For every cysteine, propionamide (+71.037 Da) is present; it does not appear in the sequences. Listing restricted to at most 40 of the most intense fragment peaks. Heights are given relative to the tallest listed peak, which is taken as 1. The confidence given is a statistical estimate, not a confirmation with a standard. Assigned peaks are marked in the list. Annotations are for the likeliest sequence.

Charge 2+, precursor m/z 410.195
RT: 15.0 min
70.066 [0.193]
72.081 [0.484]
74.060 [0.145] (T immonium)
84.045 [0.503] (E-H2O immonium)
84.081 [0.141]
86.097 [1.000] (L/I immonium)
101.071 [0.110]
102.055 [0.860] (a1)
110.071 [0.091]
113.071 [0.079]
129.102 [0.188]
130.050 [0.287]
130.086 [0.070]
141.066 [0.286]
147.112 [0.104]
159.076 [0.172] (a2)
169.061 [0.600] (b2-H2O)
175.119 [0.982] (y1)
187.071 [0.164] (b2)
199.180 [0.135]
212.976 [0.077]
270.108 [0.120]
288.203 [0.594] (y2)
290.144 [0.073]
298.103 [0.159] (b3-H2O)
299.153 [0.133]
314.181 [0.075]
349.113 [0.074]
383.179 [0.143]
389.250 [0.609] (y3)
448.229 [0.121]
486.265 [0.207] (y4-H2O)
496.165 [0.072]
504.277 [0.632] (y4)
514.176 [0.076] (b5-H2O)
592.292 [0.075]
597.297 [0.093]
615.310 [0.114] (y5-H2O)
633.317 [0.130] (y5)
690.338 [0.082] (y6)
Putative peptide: EGEDTLR
Match confidence: 99%
Modified residues: none
Elemental formula: C32H54N10O15
Share of listed intensity explained: 69%
Bonds covered: 6 of 6
Residues whose order the peaks leave open: none

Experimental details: The sample was obtained from Bos taurus. Proteins were cut into peptides with trypsin. Acquired on Q Exactive HF.